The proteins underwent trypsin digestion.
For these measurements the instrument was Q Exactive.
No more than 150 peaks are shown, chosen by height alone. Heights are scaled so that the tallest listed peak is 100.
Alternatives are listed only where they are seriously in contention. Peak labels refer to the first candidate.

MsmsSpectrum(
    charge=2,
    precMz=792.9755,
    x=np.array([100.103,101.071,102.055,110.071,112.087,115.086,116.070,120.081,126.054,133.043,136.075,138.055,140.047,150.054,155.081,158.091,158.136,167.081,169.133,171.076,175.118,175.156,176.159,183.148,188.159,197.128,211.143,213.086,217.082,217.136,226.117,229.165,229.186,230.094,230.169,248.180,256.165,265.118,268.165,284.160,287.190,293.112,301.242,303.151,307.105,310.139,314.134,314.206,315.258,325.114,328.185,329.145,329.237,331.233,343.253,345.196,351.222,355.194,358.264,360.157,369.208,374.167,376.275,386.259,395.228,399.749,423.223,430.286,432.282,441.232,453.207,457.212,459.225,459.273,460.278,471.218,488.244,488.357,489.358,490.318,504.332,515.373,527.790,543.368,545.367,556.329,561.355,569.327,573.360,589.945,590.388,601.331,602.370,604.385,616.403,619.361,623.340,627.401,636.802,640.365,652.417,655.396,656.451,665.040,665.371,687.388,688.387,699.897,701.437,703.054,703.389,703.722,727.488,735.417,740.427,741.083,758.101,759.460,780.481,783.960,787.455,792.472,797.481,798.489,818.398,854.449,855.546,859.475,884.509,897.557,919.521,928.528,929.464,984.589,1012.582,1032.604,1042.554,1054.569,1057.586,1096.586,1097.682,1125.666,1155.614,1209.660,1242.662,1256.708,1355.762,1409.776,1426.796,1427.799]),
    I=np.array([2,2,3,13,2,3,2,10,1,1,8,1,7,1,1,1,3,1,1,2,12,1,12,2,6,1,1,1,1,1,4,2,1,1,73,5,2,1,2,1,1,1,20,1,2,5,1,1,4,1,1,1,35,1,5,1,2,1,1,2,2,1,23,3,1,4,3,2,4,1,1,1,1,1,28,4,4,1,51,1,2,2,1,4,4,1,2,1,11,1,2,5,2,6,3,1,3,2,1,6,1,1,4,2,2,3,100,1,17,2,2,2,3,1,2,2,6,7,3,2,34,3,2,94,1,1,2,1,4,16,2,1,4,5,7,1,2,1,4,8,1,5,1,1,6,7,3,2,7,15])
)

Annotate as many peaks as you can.
- y1, 376.275
- y2, 489.358
- y3, 604.385
- y4, 701.437
- y5, 798.489
- y5(2+), 399.749
- y6, 897.557
- y7, 1012.582
- y8, 1125.666
- y9, 1256.708
- b1, 329.237
- b2, 460.278
- b3, 573.360
- b4, 688.387
- b5, 787.455
- b6, 884.509
- b8, 1096.586
- b9, 1209.660
- y1-H2O, 358.264
- y5-H2O, 780.481
- a1, 301.242
- a2, 432.282
- a3, 545.367
- a5, 759.460
- precursor-H2O(2+), 783.960
- internal VP-CO, 169.133
- internal VP, 197.128
- internal PD, 213.086
- internal PPD, 310.139
- internal IDV, 328.185
- internal MID, 360.157
- internal PPDL, 423.223
- internal MIDV, 459.225
- whole tag, 230.169

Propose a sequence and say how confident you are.
(tmt)-VMIDVPPDLK(tmt)
Match confidence: very high

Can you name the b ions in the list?
b1, b2, b3, b4, b5, b6, b8 and b9.

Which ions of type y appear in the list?
y1, y2, y3, y4, y5, y6, y7, y8 and y9.